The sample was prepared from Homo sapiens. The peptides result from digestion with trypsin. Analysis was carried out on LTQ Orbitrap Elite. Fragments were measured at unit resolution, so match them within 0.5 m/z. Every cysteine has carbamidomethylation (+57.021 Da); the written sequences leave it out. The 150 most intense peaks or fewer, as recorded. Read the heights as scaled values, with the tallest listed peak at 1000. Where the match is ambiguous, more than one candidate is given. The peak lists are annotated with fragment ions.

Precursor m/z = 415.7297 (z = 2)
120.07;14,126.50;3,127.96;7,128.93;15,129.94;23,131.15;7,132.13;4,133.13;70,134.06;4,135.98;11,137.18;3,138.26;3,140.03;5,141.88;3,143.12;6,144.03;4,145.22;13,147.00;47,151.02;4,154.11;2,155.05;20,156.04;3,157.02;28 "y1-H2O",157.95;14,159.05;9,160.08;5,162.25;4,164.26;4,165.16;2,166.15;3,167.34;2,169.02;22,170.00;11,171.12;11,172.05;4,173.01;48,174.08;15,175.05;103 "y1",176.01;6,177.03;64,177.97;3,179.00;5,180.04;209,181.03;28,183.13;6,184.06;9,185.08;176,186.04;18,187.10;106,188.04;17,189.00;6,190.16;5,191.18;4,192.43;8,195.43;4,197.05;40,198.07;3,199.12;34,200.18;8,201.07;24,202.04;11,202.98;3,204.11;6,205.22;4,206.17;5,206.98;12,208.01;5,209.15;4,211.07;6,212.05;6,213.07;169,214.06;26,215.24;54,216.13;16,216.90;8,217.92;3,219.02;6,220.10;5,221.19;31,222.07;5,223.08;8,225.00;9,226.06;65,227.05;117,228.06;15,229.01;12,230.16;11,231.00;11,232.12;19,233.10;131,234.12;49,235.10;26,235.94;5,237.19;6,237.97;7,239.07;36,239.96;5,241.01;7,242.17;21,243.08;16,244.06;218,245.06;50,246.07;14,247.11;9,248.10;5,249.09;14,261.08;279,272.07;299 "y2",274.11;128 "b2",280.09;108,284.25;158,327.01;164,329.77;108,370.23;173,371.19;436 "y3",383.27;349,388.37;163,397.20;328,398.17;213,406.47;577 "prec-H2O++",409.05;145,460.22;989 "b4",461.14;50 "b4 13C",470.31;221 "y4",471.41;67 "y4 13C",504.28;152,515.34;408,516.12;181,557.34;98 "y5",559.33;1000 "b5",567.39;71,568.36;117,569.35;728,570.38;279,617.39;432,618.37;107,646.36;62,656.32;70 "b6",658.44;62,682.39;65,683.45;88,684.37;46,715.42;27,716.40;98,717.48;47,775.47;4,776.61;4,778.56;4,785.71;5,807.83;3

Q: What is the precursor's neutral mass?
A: Taking the proton mass 1.00728 off the m/z and then multiplying by 2 gives 829.445 Da.

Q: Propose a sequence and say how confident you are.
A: {"WSSVVPR": 0.85}

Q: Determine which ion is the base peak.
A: The identity of the m/z 559.33 peak is b5: the first 5 residues (WSSVV), charge 1+.